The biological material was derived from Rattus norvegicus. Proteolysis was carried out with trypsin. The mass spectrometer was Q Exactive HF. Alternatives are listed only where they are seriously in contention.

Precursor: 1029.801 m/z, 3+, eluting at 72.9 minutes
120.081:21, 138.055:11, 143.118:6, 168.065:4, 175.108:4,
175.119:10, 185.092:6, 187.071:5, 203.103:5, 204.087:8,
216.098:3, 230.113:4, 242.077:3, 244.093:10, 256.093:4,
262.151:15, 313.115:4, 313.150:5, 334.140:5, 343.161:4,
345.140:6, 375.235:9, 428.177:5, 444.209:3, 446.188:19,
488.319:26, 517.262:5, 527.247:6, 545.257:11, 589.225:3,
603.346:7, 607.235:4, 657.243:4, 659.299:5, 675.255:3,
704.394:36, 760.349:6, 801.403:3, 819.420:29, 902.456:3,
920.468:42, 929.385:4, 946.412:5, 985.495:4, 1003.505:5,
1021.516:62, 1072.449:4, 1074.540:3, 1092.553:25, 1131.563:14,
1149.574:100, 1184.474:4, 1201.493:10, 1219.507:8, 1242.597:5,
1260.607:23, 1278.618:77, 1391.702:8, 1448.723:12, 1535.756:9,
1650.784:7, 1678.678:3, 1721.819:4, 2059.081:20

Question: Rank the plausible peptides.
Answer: TTQDVNTGEGSEFADSGIEGATTDTDLLSR [secure, 99%]

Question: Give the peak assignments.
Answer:
120.081,imm F
175.108,a2+
175.119,y1+
185.092,b2-H2O+
187.071,internal-GE
203.103,b2+
216.098,internal-NT
230.113,internal-TQ
244.093,internal-QD
262.151,y2+
313.150,b3-H2O+
334.140,internal-FAD
343.161,internal-QDV
345.140,internal-TQD
375.235,y3+
428.177,b4-H2O+
444.209,internal-TQDV
446.188,b4+
488.319,y4+
517.262,a5+
527.247,b5-H2O+
545.257,b5+
603.346,y5+
659.299,b6+
704.394,y6+
760.349,b7+
801.403,y7-H2O+
819.420,y7+
902.456,y8-H2O+
920.468,y8+
929.385,b9-NH3+
946.412,b9+
1003.505,y9-H2O+
1021.516,y9+
1072.449,b11-H2O+
1074.540,y10-H2O+
1092.553,y10+
1131.563,y11-H2O+
1149.574,y11+
1201.493,b12-H2O+
1219.507,b12+
1260.607,y12-H2O+
1278.618,y12+
1391.702,y13+
1448.723,y14+
1535.756,y15+
1650.784,y16+
1678.678,b17-H2O+
1721.819,y17+

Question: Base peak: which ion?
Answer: For m/z 1149.574, the assignment is y11+: the last 11 residues (GATTDTDLLSR), charge 1+.

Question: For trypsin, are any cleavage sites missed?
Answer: No missed cleavages.

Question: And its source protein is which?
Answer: TIAM Rac1 associated GEF 1 (Tiam1, A0ABK0LCY7), residues 337 to 366.

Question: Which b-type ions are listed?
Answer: b2, b4, b5, b6, b7, b9 and b12.